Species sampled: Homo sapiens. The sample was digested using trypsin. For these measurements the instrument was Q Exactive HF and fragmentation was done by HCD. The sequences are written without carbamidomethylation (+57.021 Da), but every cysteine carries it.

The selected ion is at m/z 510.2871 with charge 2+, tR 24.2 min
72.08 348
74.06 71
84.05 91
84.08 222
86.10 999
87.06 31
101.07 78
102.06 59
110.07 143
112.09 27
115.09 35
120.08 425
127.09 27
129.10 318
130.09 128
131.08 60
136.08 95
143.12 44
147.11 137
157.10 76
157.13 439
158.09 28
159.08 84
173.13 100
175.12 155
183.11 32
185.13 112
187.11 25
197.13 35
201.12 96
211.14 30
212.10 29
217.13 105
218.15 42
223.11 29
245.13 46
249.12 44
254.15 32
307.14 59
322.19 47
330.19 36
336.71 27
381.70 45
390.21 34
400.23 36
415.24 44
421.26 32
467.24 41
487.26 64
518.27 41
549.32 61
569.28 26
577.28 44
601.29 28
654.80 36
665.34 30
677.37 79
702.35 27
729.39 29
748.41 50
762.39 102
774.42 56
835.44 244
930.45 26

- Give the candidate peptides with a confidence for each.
  AISAQQVFR
Probability correct: 99%

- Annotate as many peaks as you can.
  175.12: y1, 322.19: y2, 421.26: y3, 549.32: y4, 677.37: y5, 748.41: y6, 835.44: y7, 185.13: b2, 158.09: y1-NH3, 254.15: b3-H2O, 157.13: a2, 131.08: SA-CO internal, 159.08: SA internal, 173.13: IS-CO internal, 183.11: IS-H2O internal, 201.12: IS internal, 72.08: imm V, 84.05: imm Q-NH3, 86.10: imm L/I, 101.07: imm Q, 112.09: imm R-NH3, 120.08: imm F